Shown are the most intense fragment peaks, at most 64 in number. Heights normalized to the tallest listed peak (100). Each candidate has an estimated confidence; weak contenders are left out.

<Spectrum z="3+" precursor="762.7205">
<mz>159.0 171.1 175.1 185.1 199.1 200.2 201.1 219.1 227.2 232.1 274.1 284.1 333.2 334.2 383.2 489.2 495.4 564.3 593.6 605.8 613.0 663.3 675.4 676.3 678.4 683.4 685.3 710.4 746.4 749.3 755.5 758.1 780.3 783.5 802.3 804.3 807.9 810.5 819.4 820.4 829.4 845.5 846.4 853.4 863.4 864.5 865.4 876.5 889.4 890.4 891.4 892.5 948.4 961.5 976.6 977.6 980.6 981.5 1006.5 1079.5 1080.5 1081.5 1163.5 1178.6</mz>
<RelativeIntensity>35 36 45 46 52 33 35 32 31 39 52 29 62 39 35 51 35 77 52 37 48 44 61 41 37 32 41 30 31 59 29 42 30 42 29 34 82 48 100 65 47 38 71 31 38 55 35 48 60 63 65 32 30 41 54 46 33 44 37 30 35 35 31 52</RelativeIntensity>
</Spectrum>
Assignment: IAIVHNGSALFTGDAGSGESNIR
Probability: 99%
Formula: C97H156N30O34; Calculated monoisotopic mass: 2285.1400 Da; Intensity explained: 24%; Source protein: site-specific DNA-methyltransferase (adenine-specific) (Tery_4473, Q10WB4); Protein positions: 371-393; Observed mass: 2285.140 Da; Residues whose order the peaks leave open: I1-A2, I3-A9, G13-D14, G16-S17, G18-E19, S20-I22
Matched peaks: y1 = 175.1, y4 = 489.2, y6 = 675.4, y8 = 819.4, y9 = 890.4, y12 = 1163.5, b2 = 185.1, b9 = 863.4, b10 = 976.6, b12++ = 613.0, y8-NH3 = 802.3, b9-H2O = 845.5, y8 isotope = 820.4

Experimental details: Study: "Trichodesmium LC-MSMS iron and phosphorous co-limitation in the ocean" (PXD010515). Derived from Trichodesmium erythraeum IMS101. Recorded for this sample: strain: IMS101. The protease here was trypsin. Note that the instrument was Orbitrap Fusion. Fragment masses are of low resolution, good to about 0.5 m/z.